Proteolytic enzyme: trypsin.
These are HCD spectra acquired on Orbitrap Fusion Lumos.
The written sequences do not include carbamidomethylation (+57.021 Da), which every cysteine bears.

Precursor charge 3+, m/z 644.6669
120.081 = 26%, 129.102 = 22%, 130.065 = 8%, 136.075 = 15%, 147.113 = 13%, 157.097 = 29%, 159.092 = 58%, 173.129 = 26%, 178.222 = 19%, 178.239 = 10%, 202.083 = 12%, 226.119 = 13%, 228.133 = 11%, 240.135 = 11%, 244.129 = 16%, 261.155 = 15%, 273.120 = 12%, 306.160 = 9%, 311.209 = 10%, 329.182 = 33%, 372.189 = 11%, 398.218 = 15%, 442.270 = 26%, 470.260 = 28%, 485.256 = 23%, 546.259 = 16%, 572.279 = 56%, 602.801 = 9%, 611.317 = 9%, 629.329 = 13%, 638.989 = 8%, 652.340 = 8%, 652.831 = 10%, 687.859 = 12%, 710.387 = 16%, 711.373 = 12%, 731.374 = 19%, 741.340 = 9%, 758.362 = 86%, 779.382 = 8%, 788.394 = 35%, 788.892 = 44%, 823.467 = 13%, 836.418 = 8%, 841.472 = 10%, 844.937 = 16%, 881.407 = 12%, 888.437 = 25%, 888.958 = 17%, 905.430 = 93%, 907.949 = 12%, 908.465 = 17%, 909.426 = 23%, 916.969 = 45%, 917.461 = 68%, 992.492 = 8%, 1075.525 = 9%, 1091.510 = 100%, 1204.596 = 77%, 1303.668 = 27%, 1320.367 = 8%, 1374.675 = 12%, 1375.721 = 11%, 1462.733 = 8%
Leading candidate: VGSLNSAVLWFWSSHNK
Est. probability: 0.99
PTMs: none
Theoretical neutral mass: 1930.9690 Da
Precursor mass error: +5.1 ppm
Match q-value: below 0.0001
Fragment assignments:
immonium F: 120.08
a(2): 129.10
y(1): 147.11
b(2): 157.10
immonium W: 159.09
NS internal: 202.08
b(3)-H2O: 226.12
LN internal: 228.13
b(3): 244.13
y(2): 261.16
NSA internal: 273.12
GSLN internal: 372.19
y(3): 398.22
y(4): 485.26
y(8)²⁺: 546.26
y(5): 572.28
y(9)²⁺: 602.80
b(7)-H2O: 611.32
b(7): 629.33
prec-NH3³⁺: 638.99
y(10)²⁺: 652.34
y(11)²⁺: 687.86
b(8)-H2O: 710.39
b(8)-NH3: 711.37
y(12)²⁺: 731.37
y(6)-NH3: 741.34
y(6): 758.36
y(13)-H2O²⁺: 779.38
y(13)²⁺: 788.39
y(13)²⁺ iso1: 788.89
b(9)-H2O: 823.47
b(15)²⁺: 836.42
b(9): 841.47
y(14)²⁺: 844.94
y(15)²⁺: 888.44
y(7): 905.43
y(16)-H2O²⁺: 907.95
y(16)²⁺: 916.97
y(8): 1091.51
y(9): 1204.60
y(10): 1303.67
y(11): 1374.68